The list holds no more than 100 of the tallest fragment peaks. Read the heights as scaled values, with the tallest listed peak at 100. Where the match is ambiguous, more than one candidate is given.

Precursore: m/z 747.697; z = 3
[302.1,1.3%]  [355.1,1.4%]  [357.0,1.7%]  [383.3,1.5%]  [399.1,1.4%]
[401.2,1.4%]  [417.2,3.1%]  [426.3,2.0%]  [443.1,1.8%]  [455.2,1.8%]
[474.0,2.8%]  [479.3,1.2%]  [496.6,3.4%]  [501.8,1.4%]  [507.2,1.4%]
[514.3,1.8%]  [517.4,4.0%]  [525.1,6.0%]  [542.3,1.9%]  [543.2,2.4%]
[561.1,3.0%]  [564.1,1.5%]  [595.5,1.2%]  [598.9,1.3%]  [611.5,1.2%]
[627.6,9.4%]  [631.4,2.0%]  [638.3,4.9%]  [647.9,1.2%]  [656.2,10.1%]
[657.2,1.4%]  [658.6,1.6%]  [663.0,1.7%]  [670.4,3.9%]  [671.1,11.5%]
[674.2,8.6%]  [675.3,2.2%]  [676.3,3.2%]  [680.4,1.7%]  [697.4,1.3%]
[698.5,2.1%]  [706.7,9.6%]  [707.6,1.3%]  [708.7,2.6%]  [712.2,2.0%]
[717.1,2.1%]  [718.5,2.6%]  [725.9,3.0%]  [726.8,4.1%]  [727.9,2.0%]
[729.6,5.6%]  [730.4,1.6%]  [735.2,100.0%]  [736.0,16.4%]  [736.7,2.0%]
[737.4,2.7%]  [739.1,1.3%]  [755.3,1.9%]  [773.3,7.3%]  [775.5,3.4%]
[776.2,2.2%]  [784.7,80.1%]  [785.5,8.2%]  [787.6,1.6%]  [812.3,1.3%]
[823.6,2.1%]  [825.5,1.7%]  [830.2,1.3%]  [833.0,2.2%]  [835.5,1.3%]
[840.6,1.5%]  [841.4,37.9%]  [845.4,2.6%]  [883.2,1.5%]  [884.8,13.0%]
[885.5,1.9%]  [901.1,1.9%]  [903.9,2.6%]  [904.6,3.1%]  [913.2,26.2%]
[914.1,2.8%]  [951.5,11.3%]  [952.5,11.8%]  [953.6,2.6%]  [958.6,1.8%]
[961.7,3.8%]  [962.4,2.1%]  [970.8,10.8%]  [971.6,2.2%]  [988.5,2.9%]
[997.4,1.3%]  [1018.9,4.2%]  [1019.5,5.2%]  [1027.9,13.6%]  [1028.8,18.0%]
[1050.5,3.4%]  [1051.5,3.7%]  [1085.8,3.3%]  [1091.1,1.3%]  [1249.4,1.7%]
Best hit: ADDDGSIVGASGTHLTINPSWK
Probability: 99%
Next best: none close
Modifications: none | Formula: C96H149N27O35 | Share of listed intensity explained: 61% | Bonds covered: 12 of 21
Peaks accounted for: 417.2 = b4, 474.0 = b5, 517.4 = y4, 561.1 = b6, 627.6 = y11^2, 656.2 = b7-H2O, 657.2 = b7-H2O M+1, 671.1 = y12^2, 674.2 = b7, 675.3 = b7 M+1, 706.7 = y13^2, 735.2 = y14^2, 773.3 = b8, 784.7 = y15^2, 841.4 = y16^2, 845.4 = y7, 884.8 = y17^2, 913.2 = y18^2, 970.8 = y19^2, 988.5 = b11, 1027.9 = y20^2

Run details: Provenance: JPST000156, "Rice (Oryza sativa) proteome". Sample source (organism): Oryza sativa. Experimental condition: material: undifferentiated cultured cells; extract: tryptic digest. Protein cleavage by trypsin. Measured on LTQ Orbitrap. Fragment tolerance: 0.5 m/z.